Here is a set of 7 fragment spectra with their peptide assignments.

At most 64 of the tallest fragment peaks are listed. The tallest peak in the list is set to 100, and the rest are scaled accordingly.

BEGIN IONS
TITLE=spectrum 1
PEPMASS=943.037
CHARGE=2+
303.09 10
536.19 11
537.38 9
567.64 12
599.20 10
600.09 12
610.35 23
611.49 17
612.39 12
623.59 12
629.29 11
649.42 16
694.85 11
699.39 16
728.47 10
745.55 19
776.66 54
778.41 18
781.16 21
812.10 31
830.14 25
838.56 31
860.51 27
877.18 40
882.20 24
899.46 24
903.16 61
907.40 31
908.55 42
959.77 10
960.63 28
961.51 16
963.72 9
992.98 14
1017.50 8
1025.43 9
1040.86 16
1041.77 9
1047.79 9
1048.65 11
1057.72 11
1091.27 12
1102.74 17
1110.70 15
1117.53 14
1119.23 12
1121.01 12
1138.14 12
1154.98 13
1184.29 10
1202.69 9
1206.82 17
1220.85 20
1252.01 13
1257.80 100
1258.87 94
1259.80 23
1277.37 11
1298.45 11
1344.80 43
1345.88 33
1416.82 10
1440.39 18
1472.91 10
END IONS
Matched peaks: 536.19: y4 | 610.35: b7-H2O | 649.42: y5 | 830.14: y16 2+ | 838.56: b9 | 960.63: y8 | 961.51: y8 isotope | 1047.79: y9 | 1257.80: y11 | 1258.87: y11 isotope | 1344.80: y12 | 1345.88: y12 isotope | 1472.91: y14
Rank 1: LIVSGASPLSPDVLEFLK 90%
Modifications: none

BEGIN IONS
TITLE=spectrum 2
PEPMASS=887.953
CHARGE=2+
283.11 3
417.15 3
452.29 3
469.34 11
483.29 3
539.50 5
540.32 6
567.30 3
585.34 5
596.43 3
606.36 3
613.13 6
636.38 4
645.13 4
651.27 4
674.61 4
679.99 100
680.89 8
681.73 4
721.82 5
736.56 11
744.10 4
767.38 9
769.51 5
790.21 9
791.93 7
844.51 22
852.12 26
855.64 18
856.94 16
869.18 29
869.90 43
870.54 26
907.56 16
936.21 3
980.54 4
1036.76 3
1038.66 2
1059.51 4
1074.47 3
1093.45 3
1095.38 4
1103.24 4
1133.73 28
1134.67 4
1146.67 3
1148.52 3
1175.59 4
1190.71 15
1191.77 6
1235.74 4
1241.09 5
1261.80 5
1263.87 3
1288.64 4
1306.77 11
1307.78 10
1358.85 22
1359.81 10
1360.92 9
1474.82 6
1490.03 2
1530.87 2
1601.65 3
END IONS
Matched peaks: 417.15: b4 | 452.29: y5-NH3 | 469.34: y5 | 540.32: y6 | 585.34: b6 | 679.99: y16 2+ | 736.56: y17 2+ or y9-NH3 | 844.51: y19 2+ | 907.56: y11 | 1036.76: y12 | 1133.73: y13 | 1134.67: y13 isotope | 1146.67: b13-H2O | 1190.71: y14 | 1191.77: y14 isotope | 1235.74: b14 | 1261.80: y15 | 1288.64: b15-H2O | 1306.77: b15 | 1307.78: b15 isotope | 1358.85: y16 | 1359.81: y16 isotope | 1474.82: b17
Rank 1: SSELPAGPEPGAAAAPAPGK 99%
Modifications: none

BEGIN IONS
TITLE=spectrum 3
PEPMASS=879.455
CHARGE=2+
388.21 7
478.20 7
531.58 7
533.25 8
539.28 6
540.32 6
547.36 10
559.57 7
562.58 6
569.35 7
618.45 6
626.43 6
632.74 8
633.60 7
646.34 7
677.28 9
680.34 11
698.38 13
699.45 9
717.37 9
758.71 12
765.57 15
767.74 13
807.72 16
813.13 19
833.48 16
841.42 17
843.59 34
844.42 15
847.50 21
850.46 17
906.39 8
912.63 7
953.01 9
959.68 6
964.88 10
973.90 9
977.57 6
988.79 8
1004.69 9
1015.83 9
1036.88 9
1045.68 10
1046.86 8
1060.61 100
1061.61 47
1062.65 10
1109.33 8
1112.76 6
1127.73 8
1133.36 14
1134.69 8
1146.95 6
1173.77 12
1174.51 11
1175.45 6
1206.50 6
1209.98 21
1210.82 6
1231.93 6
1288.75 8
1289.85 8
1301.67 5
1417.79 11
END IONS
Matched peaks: 388.21: y3-NH3 | 533.25: y4 | 646.34: y5 | 680.34: b7-H2O | 698.38: b7 | 717.37: y6 | 847.50: y7-NH3 | 1060.61: y9 | 1061.61: y9 isotope | 1112.76: b11 | 1173.77: y10 | 1288.75: y11 | 1417.79: y12
Rank 1: VLGAEDLPVFALQDDR 90%
Modifications: none

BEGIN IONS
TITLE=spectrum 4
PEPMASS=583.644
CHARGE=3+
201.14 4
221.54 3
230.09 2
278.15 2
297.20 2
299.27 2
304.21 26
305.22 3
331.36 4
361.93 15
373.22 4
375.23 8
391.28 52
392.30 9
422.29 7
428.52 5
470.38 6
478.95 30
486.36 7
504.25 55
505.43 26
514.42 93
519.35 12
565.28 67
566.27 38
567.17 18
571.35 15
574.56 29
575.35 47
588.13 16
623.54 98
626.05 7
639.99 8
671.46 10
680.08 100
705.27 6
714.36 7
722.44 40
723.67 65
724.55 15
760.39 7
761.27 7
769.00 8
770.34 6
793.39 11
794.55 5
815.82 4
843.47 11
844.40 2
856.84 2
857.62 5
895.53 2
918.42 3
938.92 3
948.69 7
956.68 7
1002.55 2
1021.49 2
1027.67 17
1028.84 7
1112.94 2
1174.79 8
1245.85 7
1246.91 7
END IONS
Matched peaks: 299.27: b3 | 304.21: y2 | 361.93: y6 2+ | 373.22: y3-H2O | 391.28: y3 | 392.30: y3 isotope | 422.29: b8 2+ | 478.95: b9 2+ | 504.25: y4 | 514.42: b10 2+ or b5 | 575.35: y5 | 588.13: b11 2+ | 623.54: b12 2+ | 680.08: b13 2+ | 722.44: y6 | 723.67: b14 2+ | 793.39: y7 | 794.55: y7 isotope | 843.47: b8 | 844.40: b8 isotope | 956.68: b9 | 1027.67: b10 | 1028.84: b10 isotope | 1174.79: b11
Rank 1: LNASQSLELAFAISER 99%
Modifications: none

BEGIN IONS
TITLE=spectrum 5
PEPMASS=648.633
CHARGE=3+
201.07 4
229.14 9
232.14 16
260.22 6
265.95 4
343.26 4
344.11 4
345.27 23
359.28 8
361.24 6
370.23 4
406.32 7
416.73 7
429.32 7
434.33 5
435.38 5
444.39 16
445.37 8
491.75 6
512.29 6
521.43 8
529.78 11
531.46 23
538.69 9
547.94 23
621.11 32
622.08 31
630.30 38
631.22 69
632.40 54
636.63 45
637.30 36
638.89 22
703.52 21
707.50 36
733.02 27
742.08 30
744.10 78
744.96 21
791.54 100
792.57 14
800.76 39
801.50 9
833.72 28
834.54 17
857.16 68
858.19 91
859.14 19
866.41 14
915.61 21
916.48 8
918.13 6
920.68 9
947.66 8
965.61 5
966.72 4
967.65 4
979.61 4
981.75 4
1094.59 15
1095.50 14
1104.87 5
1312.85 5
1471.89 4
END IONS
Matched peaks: 232.14: y2 or a2 | 260.22: b2 | 345.27: y3 | 444.39: y4 | 531.46: y5 | 538.69: b10-H2O 2+ | 547.94: b10 2+ | 621.11: b11 2+ | 703.52: y7 | 707.50: b13 2+ | 742.08: b14-H2O 2+ | 791.54: b15-H2O 2+ | 800.76: b15 2+ | 857.16: b16 2+ | 866.41: b8 | 947.66: y9-H2O | 965.61: y9 | 966.72: y9 isotope | 979.61: b9 | 1094.59: b10
Rank 1: C(+57.02)VGSAEDM(+15.99)IDFATSVLGR 99%
Modifications: carbamidomethylation on C1 and oxidation on M8

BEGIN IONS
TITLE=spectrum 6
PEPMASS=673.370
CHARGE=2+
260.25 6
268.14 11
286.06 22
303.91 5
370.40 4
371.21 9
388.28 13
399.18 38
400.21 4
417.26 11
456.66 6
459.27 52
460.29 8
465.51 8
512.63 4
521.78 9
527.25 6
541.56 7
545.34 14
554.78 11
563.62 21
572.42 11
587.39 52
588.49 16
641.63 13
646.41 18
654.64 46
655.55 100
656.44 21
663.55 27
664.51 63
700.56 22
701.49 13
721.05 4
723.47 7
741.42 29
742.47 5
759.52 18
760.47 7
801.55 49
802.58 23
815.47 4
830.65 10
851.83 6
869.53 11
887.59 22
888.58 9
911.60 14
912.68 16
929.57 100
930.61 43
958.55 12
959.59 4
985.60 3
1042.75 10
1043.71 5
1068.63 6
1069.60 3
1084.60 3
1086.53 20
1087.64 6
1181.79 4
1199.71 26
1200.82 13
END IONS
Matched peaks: 260.25: y2 | 370.40: y3-H2O | 371.21: y3-NH3 | 388.28: y3 | 399.18: b4-H2O | 417.26: b4 | 459.27: y4 | 460.29: y4 isotope | 465.51: y8 2+ | 527.25: b5-H2O | 545.34: b5 | 572.42: y10 2+ | 587.39: y5 | 588.49: y5 isotope | 646.41: b6 | 664.51: precursor-H2O 2+ | 700.56: y6 | 701.49: y6 isotope | 741.42: b7-H2O | 759.52: b7 | 760.47: b7 isotope | 801.55: y7 | 802.58: y7 isotope | 869.53: b8-H2O | 887.59: b8 | 888.58: b8 isotope | 911.60: y8-H2O | 912.68: y8-NH3 | 929.57: y8 | 930.61: y8 isotope | 958.55: b9 | 959.59: b9 isotope | 1042.75: y9 | 1043.71: y9 isotope | 1068.63: b10-H2O | 1086.53: b10 | 1087.64: b10 isotope | 1181.79: b11-H2O | 1199.71: b11 | 1200.82: b11 isotope
Rank 1: DSTIQTLQAQIK 99%
Modifications: none

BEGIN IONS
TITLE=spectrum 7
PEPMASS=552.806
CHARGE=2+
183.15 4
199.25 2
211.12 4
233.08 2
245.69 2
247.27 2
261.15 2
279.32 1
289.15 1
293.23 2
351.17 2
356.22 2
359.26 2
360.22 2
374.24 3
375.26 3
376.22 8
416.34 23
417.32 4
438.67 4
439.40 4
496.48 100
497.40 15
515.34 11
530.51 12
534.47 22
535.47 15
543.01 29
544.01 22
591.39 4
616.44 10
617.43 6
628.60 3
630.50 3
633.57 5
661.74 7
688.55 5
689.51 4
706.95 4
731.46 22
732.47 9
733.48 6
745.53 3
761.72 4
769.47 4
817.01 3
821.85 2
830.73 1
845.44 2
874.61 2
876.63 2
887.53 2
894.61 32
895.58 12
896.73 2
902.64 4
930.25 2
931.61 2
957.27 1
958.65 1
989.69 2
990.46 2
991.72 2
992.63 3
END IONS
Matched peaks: 183.15: a2 | 211.12: b2 | 356.22: b3-H2O | 359.26: y3 | 374.24: b3 | 416.34: y4 | 417.32: y4 isotope | 496.48: y9 2+ | 515.34: y5 | 616.44: y6 | 731.46: y7 | 732.47: y7 isotope | 894.61: y8 | 895.58: y8 isotope | 902.64: a9 | 991.72: y9
Rank 1: LPYDTVGAIR 99%
Modifications: none

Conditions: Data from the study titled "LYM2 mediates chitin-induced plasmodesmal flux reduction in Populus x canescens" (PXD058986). This one is from Populus tremula x Populus alba. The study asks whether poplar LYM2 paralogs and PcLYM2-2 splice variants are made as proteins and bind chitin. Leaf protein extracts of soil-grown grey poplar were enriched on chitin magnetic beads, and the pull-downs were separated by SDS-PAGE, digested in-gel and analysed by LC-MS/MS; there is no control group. Digestion was done with trypsin. Data acquired on LTQ Orbitrap Velos. Low-resolution MS/MS; allow 0.5 m/z on fragment masses.